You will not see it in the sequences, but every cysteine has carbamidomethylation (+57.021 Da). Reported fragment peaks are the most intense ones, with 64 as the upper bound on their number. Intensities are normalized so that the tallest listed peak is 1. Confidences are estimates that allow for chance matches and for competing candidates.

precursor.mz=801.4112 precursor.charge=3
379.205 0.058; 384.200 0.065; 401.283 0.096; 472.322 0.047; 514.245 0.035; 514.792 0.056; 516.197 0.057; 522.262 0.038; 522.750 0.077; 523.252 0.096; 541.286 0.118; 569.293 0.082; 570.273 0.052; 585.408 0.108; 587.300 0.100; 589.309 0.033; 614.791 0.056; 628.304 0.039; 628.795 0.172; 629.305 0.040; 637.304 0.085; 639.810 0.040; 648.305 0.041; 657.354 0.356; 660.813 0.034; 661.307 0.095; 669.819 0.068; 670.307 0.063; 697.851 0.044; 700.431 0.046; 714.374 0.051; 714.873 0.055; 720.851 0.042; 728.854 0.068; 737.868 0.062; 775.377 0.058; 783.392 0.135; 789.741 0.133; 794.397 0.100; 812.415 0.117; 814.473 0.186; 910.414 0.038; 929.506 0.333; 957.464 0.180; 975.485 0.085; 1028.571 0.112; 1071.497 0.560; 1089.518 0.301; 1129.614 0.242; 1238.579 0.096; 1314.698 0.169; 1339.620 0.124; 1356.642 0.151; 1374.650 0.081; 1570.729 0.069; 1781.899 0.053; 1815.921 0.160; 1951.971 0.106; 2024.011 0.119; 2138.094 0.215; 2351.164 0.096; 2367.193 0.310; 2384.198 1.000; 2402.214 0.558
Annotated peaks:
b3	379.205
y3	401.283
y4	472.322
y9^2+	514.792
b5-H2O	569.293
b5-NH3	570.273
y5	585.408
b5	587.300
b11-H2O^2+	628.304
b11-NH3^2+	628.795
b11^2+	637.304
y12^2+	657.354
y6	700.431
y13^2+	714.374
y13^2+ M+1	714.873
b13-NH3^2+	728.854
b7-H2O	794.397
b7	812.415
y7	814.473
y8	929.506
b8-H2O	957.464
b8	975.485
y9	1028.571
b9-H2O	1071.497
b9	1089.518
y10	1129.614
b12-H2O	1356.642
b12	1374.650
b14-H2O	1570.729
y16	1815.921
y18	2024.011
p	2402.214
Ranked matches:
  QHIAHPQYNPSTVDNDIALLR, 99%
Mods: none; Elemental formula: C105H164N32O33; Precursor error: -0.9 ppm; Share of listed intensity explained: 57%; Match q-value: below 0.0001

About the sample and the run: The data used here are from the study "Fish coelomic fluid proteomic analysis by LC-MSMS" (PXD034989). Proteins were proteolysed with trypsin. The mass spectrometer was timsTOF Pro.